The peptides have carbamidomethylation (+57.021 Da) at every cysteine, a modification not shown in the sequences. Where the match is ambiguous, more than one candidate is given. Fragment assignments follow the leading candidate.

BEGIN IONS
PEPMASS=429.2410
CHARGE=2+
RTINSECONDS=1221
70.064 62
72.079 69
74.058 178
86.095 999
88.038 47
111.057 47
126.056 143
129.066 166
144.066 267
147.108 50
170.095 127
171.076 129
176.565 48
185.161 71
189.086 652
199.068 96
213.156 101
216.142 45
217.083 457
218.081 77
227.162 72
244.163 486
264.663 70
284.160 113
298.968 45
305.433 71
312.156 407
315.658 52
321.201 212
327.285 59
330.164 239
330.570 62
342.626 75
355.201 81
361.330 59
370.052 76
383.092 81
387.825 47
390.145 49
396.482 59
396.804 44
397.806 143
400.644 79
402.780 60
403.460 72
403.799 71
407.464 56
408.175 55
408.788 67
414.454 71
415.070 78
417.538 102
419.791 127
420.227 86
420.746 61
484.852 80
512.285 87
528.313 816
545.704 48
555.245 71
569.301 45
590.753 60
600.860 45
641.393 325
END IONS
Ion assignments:
244.16  y2
528.31  y5
264.66  y5²⁺
641.39  y6
321.20  y6²⁺
217.08  b2
330.16  b3
355.20  y3-NH3
199.07  b2-H2O
312.16  b3-H2O
88.04  a1
189.09  a2
420.23  parent-H2O²⁺
213.16  internal IV
70.06  imm P
72.08  imm V
86.10  imm L/I
Call: DTIVGQPK, probability 55%
Precursor neutral mass: 856.467 Da

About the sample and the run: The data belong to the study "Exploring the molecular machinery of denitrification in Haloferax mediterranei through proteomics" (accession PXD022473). Origin (species): Haloferax mediterranei ATCC 33500. The sample: strain: R-4 (ATCC 33500); material: membrane fraction (detergent micelles); genotype: wild type; treatment: anaerobic with 50 mM nitrate (denitrifying); time: 6 days anaerobic incubation; medium: 20% salt water with 0.5% yeast extract; extract: Triton X-100 solubilised membrane proteins; method: reversed-phase peptide LC, positive ESI QTOF, Auto MS/MS. The digesting enzyme was trypsin. The method of fragmentation was CID.